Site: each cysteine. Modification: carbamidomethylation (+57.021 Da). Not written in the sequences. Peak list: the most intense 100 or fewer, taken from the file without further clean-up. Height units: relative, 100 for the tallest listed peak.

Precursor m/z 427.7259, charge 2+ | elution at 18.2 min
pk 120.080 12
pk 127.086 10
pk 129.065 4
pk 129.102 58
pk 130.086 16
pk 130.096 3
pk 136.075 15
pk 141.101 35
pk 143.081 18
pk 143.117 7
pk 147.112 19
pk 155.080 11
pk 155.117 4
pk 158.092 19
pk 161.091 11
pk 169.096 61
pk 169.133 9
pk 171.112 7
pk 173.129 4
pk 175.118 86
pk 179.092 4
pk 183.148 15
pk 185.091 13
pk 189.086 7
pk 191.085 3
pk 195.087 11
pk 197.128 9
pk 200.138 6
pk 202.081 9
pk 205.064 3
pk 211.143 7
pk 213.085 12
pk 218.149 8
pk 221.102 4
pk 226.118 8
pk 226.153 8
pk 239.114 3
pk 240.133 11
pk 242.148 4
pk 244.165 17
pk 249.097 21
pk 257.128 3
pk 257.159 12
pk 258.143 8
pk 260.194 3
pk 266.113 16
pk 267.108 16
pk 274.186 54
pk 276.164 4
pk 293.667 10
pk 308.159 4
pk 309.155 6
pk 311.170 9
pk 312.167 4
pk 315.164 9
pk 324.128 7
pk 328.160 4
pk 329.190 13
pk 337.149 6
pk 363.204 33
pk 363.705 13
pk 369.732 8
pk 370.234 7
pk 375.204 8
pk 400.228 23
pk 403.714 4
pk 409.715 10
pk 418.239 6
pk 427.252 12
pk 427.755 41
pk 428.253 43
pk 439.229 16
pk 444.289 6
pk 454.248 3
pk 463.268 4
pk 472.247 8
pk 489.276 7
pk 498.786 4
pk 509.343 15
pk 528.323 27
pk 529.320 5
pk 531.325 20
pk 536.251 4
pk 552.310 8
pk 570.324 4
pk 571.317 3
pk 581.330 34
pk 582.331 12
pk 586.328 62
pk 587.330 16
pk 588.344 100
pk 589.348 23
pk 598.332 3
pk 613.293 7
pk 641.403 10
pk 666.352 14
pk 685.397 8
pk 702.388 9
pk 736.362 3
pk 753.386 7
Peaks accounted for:
| m/z | ion |
|---|---|
| 175.118 | y(1) +R |
| 274.186 | y(2) +V |
| 444.289 | y(4) +GL |
| 531.325 | y(5) +S |
| 588.344 | y(6) +G |
| 363.204 | y(7)++ +H |
| 267.108 | b(2) +[Acetyl]-SH |
| 324.128 | b(3) +G |
| 158.092 | y(1)-NH3 |
| 257.159 | y(2)-NH3 |
| 571.317 | y(6)-NH3 |
| 249.097 | b(2)-H2O |
| 239.114 | a(2) |
| 202.081 | int. GSG |
| 240.133 | int. SGL-H2O |
| 258.143 | int. SGL |
| 315.164 | int. GSGL |
| 363.705 | y(7)++ isotope |
| 589.348 | y(6) isotope |
ID: [Acetyl]-SHGSGLVR 99%
Modified residues: acetylation on the N-terminus | Chemical formula: C35H59N13O12 | Matched intensity: 31% | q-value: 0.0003 | Protein: CKLF-like MARVEL transmembrane domain-containing protein 7 (Cmtm7, Q9ESD6)

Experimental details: Biological source: Mus musculus. The enzyme used for digestion was trypsin. MS2 spectra: HCD, acquired on Q Exactive HF.